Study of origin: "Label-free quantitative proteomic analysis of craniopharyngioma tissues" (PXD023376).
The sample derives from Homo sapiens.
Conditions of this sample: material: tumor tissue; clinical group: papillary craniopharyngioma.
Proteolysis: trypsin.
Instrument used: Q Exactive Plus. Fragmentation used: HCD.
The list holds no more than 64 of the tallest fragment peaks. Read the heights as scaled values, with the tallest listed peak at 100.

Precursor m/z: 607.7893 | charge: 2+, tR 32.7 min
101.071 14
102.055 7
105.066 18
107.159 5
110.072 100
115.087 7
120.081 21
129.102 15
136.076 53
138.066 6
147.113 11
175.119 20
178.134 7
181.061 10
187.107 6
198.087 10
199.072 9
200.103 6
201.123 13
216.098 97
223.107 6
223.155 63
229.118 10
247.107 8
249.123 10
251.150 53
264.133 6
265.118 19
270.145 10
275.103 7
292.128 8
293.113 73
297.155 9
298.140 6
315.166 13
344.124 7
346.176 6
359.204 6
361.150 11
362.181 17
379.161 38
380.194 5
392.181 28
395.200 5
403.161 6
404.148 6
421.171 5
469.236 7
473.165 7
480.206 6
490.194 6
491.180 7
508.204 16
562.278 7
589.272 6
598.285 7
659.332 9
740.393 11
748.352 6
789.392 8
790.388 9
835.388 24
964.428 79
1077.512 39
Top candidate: HLESWC(cam)VQR
ID confidence: 0.99
PTMs: carbamidomethylation on C6; Molecular formula: C52H79N17O15S; Theoretical neutral mass: 1213.5662 Da; Error: -1.8 ppm; Intensity explained: 39%; Backbone bonds with an ion: 6 of 8; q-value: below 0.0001; Protein's organism: Homo sapiens; Precursor neutral mass: 1213.564 Da; Residues the ladder does not order: C6-Q8
Peak annotations:
mz,ion
110.072,Imm-H
964.428,y(7)
223.155,a(2)
251.150,b(2)
1077.512,y(8)
835.388,y(6)
175.119,y(1)
362.181,b(3)-18
101.071,Imm-Q
562.278,y(4)
102.055,Imm-E
748.352,y(5)
403.161,int ESW
380.194,b(3)